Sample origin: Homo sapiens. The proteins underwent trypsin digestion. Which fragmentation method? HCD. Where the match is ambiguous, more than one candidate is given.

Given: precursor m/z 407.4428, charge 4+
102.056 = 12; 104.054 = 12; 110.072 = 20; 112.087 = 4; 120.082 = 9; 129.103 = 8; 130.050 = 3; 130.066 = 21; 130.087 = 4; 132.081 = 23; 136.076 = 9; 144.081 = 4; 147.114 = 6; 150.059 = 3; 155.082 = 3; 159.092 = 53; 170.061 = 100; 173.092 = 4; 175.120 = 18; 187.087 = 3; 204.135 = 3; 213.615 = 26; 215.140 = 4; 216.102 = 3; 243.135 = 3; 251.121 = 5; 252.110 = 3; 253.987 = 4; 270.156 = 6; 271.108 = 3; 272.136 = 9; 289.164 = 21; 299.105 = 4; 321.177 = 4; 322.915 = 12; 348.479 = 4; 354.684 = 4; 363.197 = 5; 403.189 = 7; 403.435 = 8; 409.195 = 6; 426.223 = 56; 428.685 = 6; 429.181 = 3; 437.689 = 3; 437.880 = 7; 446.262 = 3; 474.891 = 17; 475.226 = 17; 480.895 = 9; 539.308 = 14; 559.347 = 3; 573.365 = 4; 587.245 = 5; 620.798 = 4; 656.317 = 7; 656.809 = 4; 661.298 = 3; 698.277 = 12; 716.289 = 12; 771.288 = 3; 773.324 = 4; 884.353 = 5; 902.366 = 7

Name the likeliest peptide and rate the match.
WEAERDDWLHNR (confidence 0.99)

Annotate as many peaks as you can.
426.223 -> y3 | 159.092 -> immonium W | 213.615 -> y3^2 | 289.164 -> y2 | 110.072 -> immonium H | 175.120 -> y1 | 539.308 -> y4 | 102.056 -> immonium E | 272.136 -> y2-17 | 480.895 -> y11^3 | 403.435 -> parent-17^4 13C | 902.366 -> b7 | 656.317 -> y10^2 | 437.880 -> y10^3 | 403.189 -> parent-17^4 | 270.156 -> y4^2 | 409.195 -> y3-17 | 363.197 -> y5^2 | 884.353 -> b7-18 | 620.798 -> y9^2 | 354.684 -> y5-17^2 | 112.087 -> immonium R-17 | 252.110 -> internal-HN

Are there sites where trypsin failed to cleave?
1: after R5.

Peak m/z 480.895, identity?
mz=480.895; ion=y11^3; description=the last 11 residues (EAERDDWLHNR), charge 3+